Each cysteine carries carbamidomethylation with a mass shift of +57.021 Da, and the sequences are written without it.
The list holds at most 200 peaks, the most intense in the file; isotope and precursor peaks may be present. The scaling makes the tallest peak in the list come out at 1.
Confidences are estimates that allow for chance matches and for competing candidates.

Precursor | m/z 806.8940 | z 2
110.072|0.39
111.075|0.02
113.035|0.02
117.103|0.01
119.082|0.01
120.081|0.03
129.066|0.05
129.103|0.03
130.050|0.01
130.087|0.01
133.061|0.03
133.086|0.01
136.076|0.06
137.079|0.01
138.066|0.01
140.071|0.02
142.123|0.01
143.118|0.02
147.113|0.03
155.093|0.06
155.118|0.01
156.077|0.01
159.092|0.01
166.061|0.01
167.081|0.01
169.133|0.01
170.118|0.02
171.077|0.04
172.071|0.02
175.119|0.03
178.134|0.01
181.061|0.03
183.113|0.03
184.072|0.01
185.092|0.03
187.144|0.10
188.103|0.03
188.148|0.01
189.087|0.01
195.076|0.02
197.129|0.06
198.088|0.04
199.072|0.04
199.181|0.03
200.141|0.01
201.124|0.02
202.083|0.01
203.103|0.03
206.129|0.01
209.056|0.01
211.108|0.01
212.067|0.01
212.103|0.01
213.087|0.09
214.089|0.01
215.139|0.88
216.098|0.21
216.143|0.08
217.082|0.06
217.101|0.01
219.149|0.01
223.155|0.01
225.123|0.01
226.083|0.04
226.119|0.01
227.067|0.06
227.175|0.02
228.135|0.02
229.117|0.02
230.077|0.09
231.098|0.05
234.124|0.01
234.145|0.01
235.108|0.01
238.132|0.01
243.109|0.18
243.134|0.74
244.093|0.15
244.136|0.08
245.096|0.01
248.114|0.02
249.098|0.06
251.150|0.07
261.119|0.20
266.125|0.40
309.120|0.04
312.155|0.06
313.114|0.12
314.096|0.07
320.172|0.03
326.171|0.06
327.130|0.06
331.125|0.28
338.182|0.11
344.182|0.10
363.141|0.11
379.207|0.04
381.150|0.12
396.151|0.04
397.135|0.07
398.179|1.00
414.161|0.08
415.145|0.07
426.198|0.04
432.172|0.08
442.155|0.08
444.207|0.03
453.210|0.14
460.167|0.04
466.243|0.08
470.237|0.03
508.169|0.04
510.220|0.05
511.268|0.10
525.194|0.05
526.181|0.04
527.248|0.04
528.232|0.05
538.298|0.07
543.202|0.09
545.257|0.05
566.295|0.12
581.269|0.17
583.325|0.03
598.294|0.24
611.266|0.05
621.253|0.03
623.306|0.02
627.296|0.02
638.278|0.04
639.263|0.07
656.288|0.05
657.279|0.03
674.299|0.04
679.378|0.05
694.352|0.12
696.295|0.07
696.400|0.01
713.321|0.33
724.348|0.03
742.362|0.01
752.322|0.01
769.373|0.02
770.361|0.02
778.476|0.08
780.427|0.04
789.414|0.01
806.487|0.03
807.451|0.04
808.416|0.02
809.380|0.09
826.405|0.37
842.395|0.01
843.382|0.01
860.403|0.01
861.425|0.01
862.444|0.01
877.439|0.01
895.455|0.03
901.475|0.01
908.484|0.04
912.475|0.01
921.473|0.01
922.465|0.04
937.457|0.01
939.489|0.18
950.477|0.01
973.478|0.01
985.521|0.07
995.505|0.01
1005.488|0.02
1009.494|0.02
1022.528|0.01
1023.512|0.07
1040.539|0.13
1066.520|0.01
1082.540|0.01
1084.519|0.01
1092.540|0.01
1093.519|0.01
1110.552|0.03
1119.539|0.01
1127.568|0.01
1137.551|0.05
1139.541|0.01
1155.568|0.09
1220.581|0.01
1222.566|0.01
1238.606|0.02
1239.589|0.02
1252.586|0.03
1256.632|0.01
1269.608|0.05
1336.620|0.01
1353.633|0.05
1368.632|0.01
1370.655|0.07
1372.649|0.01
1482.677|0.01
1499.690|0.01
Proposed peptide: IETNDTLLDSIHQN
Probability: 99%
Formula: C67H109N19O27
Explained intensity: 70%
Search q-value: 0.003
From protein: Actin-related protein 2/3 complex subunit (arpc40, H9CTT0)
Species: Spodoptera frugiperda
Peptide ends: one end was not made by the enzyme
Interpreted peaks: 110.072 imm(H) | 111.075 imm(H) 13C | 133.061 y1 | 183.113 internal-SI-H2O | 188.103 internal-TN-CO | 189.087 internal-DT-CO | 198.088 internal-TN-H2O | 199.072 internal-DT-H2O | 199.181 internal-LL-CO | 201.124 internal-SI | 202.083 internal-ND-CO | 203.103 internal-ET-CO | 213.087 internal-ET-H2O | 214.089 internal-ET-H2O 13C | 215.139 a2 | 216.098 internal-TN | 216.143 a2 13C | 217.082 internal-DT | 217.101 internal-TN 13C | 223.155 internal-IH-CO | 225.123 b2-H2O | 227.175 internal-LL | 229.117 internal-LD | 230.077 internal-ND | 231.098 internal-ET | 238.132 internal-HQ-CO | 243.109 y2-H2O | 243.134 b2 | 244.093 y2-NH3 | 244.136 b2 13C | 245.096 y2-NH3 13C | 251.150 internal-IH | 261.119 y2 | 266.125 internal-HQ | 313.114 internal-TND-H2O | 320.172 internal-SIH-H2O | 326.171 b3-H2O | 331.125 internal-TND | 338.182 internal-SIH | 344.182 b3 | 379.207 internal-IHQ | 381.150 y3-NH3 | 398.179 y3 | 432.172 internal-TNDT | 444.207 internal-NDTL | 453.210 internal-DSIH | 460.167 internal-ETND | 466.243 internal-SIHQ | 511.268 y4 | 581.269 y5-NH3 | 598.294 y5 | 656.288 b6-H2O | 657.279 b6-NH3 | 674.299 b6 | 696.295 y6-NH3 | 713.321 y6 | 769.373 b7-H2O | 770.361 b7-NH3 | 809.380 y7-NH3 | 826.405 y7 | 921.473 y8-H2O | 922.465 y8-NH3 | 939.489 y8 | 1022.528 y9-H2O | 1023.512 y9-NH3 | 1040.539 y9 | 1084.519 b10-H2O | 1137.551 y10-H2O | 1155.568 y10 | 1252.586 y11-NH3 | 1269.608 y11 | 1353.633 y12-NH3 | 1370.655 y12 | 1482.677 y13-NH3 | 1499.690 y13

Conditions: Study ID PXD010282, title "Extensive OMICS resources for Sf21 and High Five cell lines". The study's record names Spodoptera frugiperda and Trichoplusia ni. Sample details: strain: Sf21; material: cells; extract: tryptic peptides, high pH reversed-phase prefractionated; method: MaxQuant Andromeda peak list, HCD FTMS. The proteins underwent trypsin digestion. Peaks come from MaxQuant's processed lists, in which most multiply charged fragments are given as 1+.